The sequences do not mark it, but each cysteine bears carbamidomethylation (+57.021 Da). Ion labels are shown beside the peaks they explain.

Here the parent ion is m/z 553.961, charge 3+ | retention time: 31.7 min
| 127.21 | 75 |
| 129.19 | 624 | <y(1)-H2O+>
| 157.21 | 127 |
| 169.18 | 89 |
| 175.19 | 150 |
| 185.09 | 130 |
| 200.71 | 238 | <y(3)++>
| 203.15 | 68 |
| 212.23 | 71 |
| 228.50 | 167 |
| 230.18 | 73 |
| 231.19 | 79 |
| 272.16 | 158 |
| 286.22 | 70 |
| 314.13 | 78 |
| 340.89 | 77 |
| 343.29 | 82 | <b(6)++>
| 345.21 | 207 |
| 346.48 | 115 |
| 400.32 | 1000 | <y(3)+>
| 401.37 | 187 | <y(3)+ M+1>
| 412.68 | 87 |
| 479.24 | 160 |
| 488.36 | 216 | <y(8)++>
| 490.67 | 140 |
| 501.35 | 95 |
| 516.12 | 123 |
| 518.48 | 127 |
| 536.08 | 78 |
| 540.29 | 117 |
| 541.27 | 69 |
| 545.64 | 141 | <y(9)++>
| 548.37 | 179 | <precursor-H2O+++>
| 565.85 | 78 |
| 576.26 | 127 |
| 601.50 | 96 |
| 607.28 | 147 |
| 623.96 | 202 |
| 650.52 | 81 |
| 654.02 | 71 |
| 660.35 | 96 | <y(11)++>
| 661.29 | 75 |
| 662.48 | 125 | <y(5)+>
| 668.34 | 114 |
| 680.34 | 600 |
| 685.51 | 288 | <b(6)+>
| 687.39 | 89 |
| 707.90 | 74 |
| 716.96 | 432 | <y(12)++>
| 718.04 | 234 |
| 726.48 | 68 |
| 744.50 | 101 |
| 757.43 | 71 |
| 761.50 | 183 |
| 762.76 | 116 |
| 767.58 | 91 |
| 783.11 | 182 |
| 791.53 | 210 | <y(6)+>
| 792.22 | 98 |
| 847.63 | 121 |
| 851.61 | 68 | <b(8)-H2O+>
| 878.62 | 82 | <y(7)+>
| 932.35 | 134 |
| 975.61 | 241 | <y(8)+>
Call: KVLTENPSEFDPRK [99%]
Bond coverage: 8 of 13 | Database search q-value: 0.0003 | From protein: Fructose-1,6-bisphosphate aldolase (fba, A0A1S1NYK5) | Precursor neutral mass: 1658.861 Da

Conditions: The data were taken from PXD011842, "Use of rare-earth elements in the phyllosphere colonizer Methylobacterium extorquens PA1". organism=Methylorubrum extorquens PA1. Recorded for this sample: strain: PA1; material: bacterial cells. Protease: trypsin. Instrument = Orbitrap Fusion; fragmentation = HCD. Fragments were measured at unit resolution, so match them within 0.5 m/z.